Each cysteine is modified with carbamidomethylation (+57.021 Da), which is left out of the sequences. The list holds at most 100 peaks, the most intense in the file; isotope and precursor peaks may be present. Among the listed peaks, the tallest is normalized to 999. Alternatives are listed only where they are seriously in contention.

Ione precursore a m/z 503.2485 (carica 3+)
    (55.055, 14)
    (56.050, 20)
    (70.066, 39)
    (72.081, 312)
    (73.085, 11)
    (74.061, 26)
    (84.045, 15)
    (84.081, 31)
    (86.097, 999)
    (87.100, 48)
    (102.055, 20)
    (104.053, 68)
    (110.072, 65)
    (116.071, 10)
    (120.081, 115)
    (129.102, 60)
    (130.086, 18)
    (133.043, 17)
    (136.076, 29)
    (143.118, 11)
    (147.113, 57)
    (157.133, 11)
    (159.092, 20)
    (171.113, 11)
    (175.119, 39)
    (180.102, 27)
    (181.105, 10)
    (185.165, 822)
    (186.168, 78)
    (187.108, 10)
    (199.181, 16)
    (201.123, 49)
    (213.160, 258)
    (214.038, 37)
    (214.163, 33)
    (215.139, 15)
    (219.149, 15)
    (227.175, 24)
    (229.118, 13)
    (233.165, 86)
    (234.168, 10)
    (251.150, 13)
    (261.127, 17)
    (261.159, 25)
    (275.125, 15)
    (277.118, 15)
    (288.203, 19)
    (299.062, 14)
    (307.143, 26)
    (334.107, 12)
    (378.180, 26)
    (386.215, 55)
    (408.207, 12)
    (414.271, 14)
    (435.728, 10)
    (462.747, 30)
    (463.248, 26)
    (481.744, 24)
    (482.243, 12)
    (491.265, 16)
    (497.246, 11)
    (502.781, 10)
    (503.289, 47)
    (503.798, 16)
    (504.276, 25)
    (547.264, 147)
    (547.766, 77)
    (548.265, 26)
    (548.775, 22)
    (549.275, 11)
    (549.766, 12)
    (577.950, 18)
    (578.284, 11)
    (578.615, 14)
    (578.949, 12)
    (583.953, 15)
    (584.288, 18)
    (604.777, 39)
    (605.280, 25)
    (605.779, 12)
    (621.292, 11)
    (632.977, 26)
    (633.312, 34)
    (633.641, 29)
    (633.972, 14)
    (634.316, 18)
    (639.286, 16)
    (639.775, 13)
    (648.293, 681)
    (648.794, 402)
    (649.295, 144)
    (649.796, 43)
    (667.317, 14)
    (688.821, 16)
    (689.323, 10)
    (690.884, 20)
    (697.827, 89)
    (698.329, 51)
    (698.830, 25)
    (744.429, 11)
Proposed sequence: LVSDMFSGREPNR
Probability correct: 99%
Theoretical neutral mass: 1506.7249 Da | Precursor error: -0.8 ppm | Share of listed intensity explained: 78% | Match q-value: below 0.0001 | Neutral mass: 1506.724 Da | Order taken from the database: S7-R9, P11-N12
Labelled peaks: 175.119 y1+ +R, 386.215 y3+ +PN, 408.207 y7++, 481.744 y8++ +F, 547.264 y9++ +M, 604.777 y10++ +D, 648.293 y11++ +S, 697.827 y12++ +V, 213.160 b2+ +LV, 497.246 b9++, 667.317 b12++ +EPN, 639.286 y11-H2O++, 639.775 y11-NH3++, 688.821 y12-H2O++, 185.165 a2+, 187.108 int VS, 334.107 int SDM, 70.066 Imm-P, 72.081 Imm-V, 84.045 Imm-E-H2O, 86.097 Imm-L/I, 102.055 Imm-E, 104.053 Imm-M, 120.081 Imm-F, 73.085 Imm-V M+1, 87.100 Imm-L/I M+1, 186.168 a2+ M+1, 214.163 b2+ M+1, 482.243 y8++ M+1, 547.766 y9++ M+1, 548.265 y9++ M+2, 605.280 y10++ M+1, 605.779 y10++ M+2, 648.794 y11++ M+1, 649.295 y11++ M+2, 649.796 y11++ M+3, 689.323 y12-H2O++ M+1, 698.329 y12++ M+1, 698.830 y12++ M+2

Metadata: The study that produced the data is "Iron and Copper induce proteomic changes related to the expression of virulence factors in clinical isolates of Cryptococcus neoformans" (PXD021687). Source organism: Cryptococcus neoformans VNI. Recorded for this sample: strain: clinical isolate 2807 (VNI); material: cytoplasmic protein extract of yeast cells; medium: minimal medium. Cleaved with trypsin. Note that the instrument was Q Exactive HF.